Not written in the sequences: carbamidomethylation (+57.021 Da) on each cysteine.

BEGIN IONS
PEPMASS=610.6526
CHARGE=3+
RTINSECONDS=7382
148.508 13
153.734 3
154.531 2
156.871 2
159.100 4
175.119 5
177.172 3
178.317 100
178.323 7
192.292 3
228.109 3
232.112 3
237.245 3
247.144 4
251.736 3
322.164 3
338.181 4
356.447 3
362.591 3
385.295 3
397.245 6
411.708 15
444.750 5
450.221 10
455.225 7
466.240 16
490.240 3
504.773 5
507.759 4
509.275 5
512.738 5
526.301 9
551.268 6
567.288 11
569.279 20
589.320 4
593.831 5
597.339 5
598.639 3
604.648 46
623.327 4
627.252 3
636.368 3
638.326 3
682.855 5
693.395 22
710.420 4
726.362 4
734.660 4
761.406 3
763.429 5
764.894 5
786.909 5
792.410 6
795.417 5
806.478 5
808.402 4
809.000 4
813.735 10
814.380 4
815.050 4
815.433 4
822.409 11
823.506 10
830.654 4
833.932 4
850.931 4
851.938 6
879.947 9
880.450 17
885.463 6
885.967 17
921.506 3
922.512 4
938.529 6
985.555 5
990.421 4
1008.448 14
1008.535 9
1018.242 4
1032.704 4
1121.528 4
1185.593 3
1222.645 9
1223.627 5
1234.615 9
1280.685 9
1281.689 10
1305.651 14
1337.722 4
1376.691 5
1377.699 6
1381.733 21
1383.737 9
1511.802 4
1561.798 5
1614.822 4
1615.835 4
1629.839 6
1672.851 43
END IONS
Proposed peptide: FVVYALLDSPSATGAYR
Posterior probability: 99%
PTMs: none; Molecular formula: C85H128N20O25; Error: +0.0 ppm; Measured neutral mass: 1828.936 Da
Fragment assignments:
604.648,precursor-H2O+++
1672.851,c(16)
693.395,b(6)
1381.733,c(13)
569.279,y(11)++
466.240,y(4)
411.708,y(8)++
1305.651,z(13)
1008.448,z(10)
822.409,y(8)
567.288,y(5)
823.506,c(7)
450.221,z(4)
1281.689,c(12) 13C
1234.615,z(12)
1008.535,b(9)
1280.685,c(12)
526.301,c(4)
455.225,y(9)++
938.529,c(8)
792.410,y(15)++
551.268,z(5)
175.119,y(1)
806.478,b(7)
597.339,c(5)
509.275,b(4)
512.738,y(10)++
833.932,z(16)++
247.144,b(2)
159.100,z(1)
1121.528,z(11)
338.181,y(2)
710.420,c(6)
921.506,b(8)
638.326,y(6)
322.164,z(2)

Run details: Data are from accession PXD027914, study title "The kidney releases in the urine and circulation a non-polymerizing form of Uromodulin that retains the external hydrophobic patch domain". The sample: organism: Homo sapiens; method: Orbitrap Fusion Lumos, trypsin digest, EThcD. Protease for the digest: trypsin. Fragmentation: EThcD.